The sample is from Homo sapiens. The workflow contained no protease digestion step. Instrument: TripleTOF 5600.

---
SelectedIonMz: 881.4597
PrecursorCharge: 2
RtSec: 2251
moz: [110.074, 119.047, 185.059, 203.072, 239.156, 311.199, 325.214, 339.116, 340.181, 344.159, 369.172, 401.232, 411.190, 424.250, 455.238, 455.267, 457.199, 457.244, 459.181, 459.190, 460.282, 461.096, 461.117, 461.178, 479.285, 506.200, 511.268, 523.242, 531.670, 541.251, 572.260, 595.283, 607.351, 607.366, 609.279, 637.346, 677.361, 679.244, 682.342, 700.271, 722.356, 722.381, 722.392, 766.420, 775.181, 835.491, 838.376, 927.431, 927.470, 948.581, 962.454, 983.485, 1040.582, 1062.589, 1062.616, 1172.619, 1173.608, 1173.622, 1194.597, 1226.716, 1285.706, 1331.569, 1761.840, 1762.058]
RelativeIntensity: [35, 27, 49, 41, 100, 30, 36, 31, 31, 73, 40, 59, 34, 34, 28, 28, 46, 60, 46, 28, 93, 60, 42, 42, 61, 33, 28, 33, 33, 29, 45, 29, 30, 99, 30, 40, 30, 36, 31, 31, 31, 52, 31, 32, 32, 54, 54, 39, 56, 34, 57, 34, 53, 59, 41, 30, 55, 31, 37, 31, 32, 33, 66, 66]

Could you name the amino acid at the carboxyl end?
K, lysine.

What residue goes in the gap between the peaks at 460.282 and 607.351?
Difference 147.069, in line with phenylalanine (F) (residue mass 147.068).

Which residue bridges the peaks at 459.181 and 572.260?
Here the gap is 113.079, a match for leucine or isoleucine (L/I) with its residue mass of 113.084.

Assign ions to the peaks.
y4: 460.282
y5 +F: 607.351
y6 +D: 722.381
y7 +I: 835.491
y8 +L: 948.581
y9 +N: 1062.589
y13²⁺: 766.420
b4: 459.181
b5 +L: 572.260
b8 +QNL: 927.431
y10-H2O: 1172.619
y10-NH3: 1173.622
y11-H2O: 1285.706
a2: 203.072

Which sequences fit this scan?
1. DDLDLQNLIDFGQKK (confidence 99%)

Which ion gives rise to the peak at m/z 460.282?
The peak at m/z 460.282 comes from y4, that is, the last 4 residues (GQKK), charge 1+.

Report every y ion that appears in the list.
y4, y5, y6, y7, y8, y9 and y13.

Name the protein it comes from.
Tetraspanin-33 (TSPAN33, Q86UF1), residues 139 to 153.

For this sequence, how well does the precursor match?
We calculate m/z 881.4545, so the error is +5.9 ppm.